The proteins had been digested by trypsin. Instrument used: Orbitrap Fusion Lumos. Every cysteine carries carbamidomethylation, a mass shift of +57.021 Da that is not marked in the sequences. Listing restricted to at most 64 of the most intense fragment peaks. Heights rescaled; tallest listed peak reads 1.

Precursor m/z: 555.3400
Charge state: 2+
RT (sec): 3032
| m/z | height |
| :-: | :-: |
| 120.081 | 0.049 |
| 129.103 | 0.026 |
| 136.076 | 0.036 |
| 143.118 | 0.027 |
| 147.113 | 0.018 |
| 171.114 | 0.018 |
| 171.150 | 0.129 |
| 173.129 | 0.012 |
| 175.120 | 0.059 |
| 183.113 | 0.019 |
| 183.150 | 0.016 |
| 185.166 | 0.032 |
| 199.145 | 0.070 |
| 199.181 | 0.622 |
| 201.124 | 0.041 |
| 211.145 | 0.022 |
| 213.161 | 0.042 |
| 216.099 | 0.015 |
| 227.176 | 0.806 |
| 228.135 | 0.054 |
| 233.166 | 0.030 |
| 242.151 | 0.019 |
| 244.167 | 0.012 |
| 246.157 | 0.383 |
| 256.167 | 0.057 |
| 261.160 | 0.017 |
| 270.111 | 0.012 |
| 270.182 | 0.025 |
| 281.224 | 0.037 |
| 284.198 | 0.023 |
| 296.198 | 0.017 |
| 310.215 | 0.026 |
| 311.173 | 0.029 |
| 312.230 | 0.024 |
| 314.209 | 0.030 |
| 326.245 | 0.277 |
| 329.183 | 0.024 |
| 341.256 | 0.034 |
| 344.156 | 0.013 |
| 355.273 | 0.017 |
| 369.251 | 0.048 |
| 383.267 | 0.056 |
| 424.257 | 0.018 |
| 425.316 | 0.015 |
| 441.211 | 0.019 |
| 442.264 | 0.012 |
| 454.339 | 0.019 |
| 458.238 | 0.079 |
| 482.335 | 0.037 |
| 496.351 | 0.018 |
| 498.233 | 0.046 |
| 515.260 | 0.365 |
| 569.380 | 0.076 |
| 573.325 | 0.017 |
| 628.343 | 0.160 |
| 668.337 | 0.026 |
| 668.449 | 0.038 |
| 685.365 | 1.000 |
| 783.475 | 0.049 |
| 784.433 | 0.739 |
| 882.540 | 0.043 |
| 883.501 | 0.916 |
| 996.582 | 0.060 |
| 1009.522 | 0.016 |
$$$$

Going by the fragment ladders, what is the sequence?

Neutral precursor mass: 1108.665 Da, from m/z 555.3400 at charge 2+.

y series, read from the C-terminus, starting from water plus a proton (19.018):
y1 175.120: +156.102 = R
y2 246.157: +71.037 = A
y4 458.238: +212.081 = possibly D + P
y5 515.260: +57.022 = G
y6 628.343: +113.083 = L/I
y7 685.365: +57.022 = G
y8 784.433: +99.068 = V
y9 883.501: +99.068 = V
y10 996.582: +113.081 = L/I
Remaining mass between the last y ion and MH+: 113.09 = L/I

b ladder, read from the N-terminal end, beginning with a proton (1.007):
b2 227.176: +226.169 = a gap consistent with L/I + L/I
b3 326.245: +99.069 = V
b4 425.316: +99.071 = V
b5 482.335: +57.019 = G

Partial sequence: LLVVGLG{212.081}AR. Leu and Ile weigh the same, so both are written L.

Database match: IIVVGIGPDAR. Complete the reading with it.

- PD: calculated 212.080, observed 212.081
Peptide mass: 1108.660 Da (calculated).

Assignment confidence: confident, 99%
Annotated peaks: 143.118 GI-CO internal; 171.114 GI internal; 171.150 VV-CO internal; 175.120 y1; 185.166 IV-CO internal; 199.145 VV internal; 199.181 a2; 213.161 IV internal; 227.176 b2; 228.135 GIG internal; 246.157 y2; 256.167 VVG internal; 270.111 GPD internal; 270.182 VGI internal; 312.230 IVV internal; 326.245 b3; 344.156 y3-NH3; 369.251 IVVG internal; 425.316 b4; 441.211 y4-NH3; 454.339 a5; 458.238 y4; 482.335 b5; 498.233 y5-NH3; 515.260 y5; 628.343 y6; 668.337 y7-NH3; 685.365 y7; 784.433 y8; 883.501 y9; 996.582 y10